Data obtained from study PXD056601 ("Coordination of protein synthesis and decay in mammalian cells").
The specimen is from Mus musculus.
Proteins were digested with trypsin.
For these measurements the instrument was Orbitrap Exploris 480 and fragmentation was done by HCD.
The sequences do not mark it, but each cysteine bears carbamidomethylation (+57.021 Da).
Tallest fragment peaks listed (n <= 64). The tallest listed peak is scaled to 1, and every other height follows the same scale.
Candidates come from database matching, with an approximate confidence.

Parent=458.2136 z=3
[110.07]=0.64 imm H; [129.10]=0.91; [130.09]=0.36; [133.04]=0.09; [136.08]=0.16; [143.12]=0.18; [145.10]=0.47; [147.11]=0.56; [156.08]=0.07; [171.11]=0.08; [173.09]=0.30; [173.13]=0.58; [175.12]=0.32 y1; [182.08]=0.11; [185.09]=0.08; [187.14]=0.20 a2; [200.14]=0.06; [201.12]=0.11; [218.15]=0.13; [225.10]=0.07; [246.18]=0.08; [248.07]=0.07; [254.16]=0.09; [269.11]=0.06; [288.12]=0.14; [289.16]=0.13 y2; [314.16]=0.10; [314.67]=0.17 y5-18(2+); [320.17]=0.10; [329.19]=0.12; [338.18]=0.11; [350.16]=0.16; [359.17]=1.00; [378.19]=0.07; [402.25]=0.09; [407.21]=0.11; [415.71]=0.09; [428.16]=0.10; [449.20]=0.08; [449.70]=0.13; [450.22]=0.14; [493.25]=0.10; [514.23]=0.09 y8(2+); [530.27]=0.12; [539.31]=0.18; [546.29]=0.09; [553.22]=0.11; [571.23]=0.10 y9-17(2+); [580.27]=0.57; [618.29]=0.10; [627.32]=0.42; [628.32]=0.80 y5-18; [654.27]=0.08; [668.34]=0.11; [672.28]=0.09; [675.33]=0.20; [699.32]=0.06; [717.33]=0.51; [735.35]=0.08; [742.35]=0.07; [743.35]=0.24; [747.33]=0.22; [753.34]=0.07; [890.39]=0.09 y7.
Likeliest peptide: TIMHDENKDNR (90%)
PTMs: none
Molecular formula: C54H89N19O21S
Calculated mass: 1371.6201 Da
Mass error: -0.8 ppm
Explained intensity: 19%
Backbone bonds with an ion: 4 of 10
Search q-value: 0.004
Protein match: Dedicator of cytokinesis protein 1 (Dock1, Q8BUR4)
Residues: 1186-1196
Observed mass: 1371.619 Da
Residues the ladder does not order: T1-M3, D5-D9